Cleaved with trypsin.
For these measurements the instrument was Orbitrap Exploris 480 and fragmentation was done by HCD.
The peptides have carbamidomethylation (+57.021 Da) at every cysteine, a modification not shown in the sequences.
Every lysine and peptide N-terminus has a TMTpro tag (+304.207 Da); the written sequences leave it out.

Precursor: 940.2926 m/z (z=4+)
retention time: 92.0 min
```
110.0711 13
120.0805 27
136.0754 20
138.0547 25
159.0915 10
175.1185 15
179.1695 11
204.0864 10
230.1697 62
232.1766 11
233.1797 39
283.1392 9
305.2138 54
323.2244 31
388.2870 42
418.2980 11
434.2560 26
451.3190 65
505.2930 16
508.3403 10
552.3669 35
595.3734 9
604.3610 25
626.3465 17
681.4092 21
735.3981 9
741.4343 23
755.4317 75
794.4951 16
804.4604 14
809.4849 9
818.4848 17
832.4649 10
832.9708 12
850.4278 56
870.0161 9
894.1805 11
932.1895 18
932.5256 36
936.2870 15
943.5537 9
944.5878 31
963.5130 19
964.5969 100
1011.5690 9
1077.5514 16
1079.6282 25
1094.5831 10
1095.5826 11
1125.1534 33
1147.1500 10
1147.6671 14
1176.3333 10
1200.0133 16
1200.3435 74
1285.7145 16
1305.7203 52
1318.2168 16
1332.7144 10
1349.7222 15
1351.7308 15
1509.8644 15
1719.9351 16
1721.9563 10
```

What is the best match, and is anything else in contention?
EAVMDINKPGPLFKPEN[Deamidated]GLLETK
P(correct): 0.98

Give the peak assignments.
964.5969 [y6], 755.4317 [b8²⁺], 451.3190 [y1], 850.4278 [b5], 305.2138 [intact tag], 1305.7203 [y9], 932.5256 [b17³⁺ isotope], 552.3669 [y2], 1125.1534 [y15²⁺], 944.5878 [int PGPLFK], 120.0805 [immonium F], 434.2560 [b1], 1079.6282 [y7], 604.3610 [b3], 681.4092 [y3], 963.5130 [b6], 932.1895 [b17³⁺], 818.4848 [b14³⁺], 1077.5514 [b7], 505.2930 [b2], 794.4951 [y4], 1509.8644 [b8], 832.9708 [b10²⁺ isotope], 832.4649 [b10²⁺], 735.3981 [b4]